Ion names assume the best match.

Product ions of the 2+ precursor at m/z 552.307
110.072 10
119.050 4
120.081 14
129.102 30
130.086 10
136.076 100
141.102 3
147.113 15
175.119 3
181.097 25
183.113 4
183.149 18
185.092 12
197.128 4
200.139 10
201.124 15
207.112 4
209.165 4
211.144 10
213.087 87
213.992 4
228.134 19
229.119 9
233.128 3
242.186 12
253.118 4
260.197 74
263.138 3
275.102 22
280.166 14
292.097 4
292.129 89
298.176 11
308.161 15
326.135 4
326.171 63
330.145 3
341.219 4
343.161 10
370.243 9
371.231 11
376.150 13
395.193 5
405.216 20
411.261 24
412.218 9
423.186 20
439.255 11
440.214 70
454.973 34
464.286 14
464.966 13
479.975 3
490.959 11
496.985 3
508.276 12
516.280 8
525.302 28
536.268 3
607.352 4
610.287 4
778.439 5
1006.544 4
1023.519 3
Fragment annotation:
| m/z | ion |
|---|---|
| 136.076 | imm. Y |
| 292.129 | internal YQ |
| 213.087 | b2+ |
| 260.197 | y2+ |
| 440.214 | b4+ |
| 326.171 | b3+ |
| 129.102 | y1-H2O+ |
| 405.216 | internal IYQ |
| 423.186 | b4-NH3+ |
| 228.134 | internal IN |
| 308.161 | b3-H2O+ |
| 201.124 | internal DI-CO |
| 147.113 | y1+ |
| 185.092 | a2+ |
| 242.186 | y2-H2O+ |
| 298.176 | a3+ |
| 371.231 | y3-NH3+ |
| 343.161 | internal DIN |
| 130.086 | y1-NH3+ |
| 200.139 | internal IN-CO |
| 370.243 | y3-H2O+ |
| 229.119 | internal DI |
| 412.218 | a4+ |
| 778.439 | y6+ |
| 341.219 | internal INI |
| 536.268 | b5-NH3+ |
Likeliest peptide: PDINIYQLK (prob. 99%)
Calculated mass: 1102.6023 Da
Backbone bonds with an ion: 5 of 8
From protein: Histone-lysine N-methyltransferase SMYD3 (SMYD3, Q9H7B4)
Residues: 321-329
Organism: Homo sapiens
Order taken from the database: P1-D2, I5-Q7

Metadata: The sample was taken from Homo sapiens. Ions fragmented via HCD.